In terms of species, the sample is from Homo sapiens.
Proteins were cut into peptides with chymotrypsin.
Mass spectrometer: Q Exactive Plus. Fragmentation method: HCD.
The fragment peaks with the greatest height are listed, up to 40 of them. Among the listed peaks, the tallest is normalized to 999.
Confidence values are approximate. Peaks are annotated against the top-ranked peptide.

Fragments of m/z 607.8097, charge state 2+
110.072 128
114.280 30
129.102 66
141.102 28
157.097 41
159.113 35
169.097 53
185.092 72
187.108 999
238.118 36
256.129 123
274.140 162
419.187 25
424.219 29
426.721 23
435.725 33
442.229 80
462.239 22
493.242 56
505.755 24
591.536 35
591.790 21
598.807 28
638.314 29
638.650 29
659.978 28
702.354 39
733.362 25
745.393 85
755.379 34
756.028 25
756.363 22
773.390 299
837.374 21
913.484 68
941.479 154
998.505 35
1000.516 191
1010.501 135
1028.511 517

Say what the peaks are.
274.140 y3 | 442.229 y5 | 187.108 b2 | 702.354 b7 | 773.390 b8 | 435.725 b9++ | 941.479 b10 | 1028.511 b11 | 256.129 y3-H2O | 424.219 y5-H2O | 169.097 b2-H2O | 755.379 b8-H2O | 756.363 b8-NH3 | 426.721 b9-H2O++ | 462.239 b10-H2O++ | 1010.501 b11-H2O | 505.755 b11-H2O++ | 159.113 a2 | 745.393 a8 | 913.484 a10 | 1000.516 a11 | 598.807 precursor-H2O++ | 129.102 int. VG-CO | 157.097 int. VG | 185.092 int. SP

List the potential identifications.
SVGRQSSAPASPA 99%